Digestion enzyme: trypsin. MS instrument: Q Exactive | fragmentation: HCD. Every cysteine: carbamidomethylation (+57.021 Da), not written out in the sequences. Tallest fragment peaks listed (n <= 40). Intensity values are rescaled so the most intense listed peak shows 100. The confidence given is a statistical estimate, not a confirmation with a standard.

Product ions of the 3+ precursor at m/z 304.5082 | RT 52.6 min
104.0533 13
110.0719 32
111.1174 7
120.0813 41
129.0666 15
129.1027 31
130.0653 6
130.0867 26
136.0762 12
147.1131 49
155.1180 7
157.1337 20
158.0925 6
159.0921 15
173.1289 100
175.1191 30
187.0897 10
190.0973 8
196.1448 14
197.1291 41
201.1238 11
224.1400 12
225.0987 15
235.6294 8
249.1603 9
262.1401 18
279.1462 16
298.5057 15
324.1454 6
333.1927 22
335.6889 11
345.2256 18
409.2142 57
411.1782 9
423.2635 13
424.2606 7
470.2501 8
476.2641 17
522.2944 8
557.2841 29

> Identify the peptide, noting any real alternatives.
QIISHWK (confidence 0.98)

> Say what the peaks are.
m/z 147.1131: y1
m/z 110.0719: H immonium
m/z 129.1027: y1-18
m/z 557.2841: y4
m/z 130.0867: y1-17
m/z 333.1927: y2
m/z 279.1462: y4^2
m/z 159.0921: W immonium
m/z 298.5057: prec-18^3
m/z 224.1400: b2-18
m/z 335.6889: y5^2
m/z 411.1782: int. SHW
m/z 470.2501: y3
m/z 235.6294: y3^2
m/z 424.2606: b4-18